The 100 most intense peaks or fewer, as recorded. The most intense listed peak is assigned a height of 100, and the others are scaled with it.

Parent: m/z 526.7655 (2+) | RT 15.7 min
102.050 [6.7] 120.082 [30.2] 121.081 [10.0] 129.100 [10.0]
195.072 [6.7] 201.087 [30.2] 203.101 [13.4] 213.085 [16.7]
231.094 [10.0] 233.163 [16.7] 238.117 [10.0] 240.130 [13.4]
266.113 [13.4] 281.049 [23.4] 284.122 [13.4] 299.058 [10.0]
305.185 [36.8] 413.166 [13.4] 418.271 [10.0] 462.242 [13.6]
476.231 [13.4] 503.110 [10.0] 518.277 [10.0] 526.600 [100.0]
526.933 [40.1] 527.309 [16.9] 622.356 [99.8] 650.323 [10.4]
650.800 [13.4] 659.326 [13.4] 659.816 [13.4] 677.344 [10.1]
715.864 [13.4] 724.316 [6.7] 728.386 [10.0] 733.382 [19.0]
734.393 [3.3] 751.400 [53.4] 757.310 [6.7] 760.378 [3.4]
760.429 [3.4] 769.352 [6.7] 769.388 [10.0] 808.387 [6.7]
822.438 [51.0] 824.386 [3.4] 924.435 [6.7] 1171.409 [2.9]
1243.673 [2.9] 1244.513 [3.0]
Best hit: ETAEGFLGTK (confidence 99%)
Formula: C46H73N11O17; Monoisotopic mass: 1051.5186 Da; Intensity explained: 47%; Backbone bonds with an ion: 6 of 9; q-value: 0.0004
Peak annotations: imm(F) at 120.08, internal-AE at 201.09, a(2) at 203.10, b(2)-H2O at 213.09, b(2) at 231.09, b(3)-H2O at 284.12, y(3) at 305.19, b(4)-H2O at 413.17, y(4) at 418.27, y(9)++ at 462.24, y(6) at 622.36, y(7)-H2O at 733.38, y(7) at 751.40, y(8) at 822.44

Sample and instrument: Recorded for this sample: organism: Schwanniomyces etchellsii; strain: CECT 11406; material: yeast cells. Digestion: trypsin. Data acquired on TripleTOF 6600+.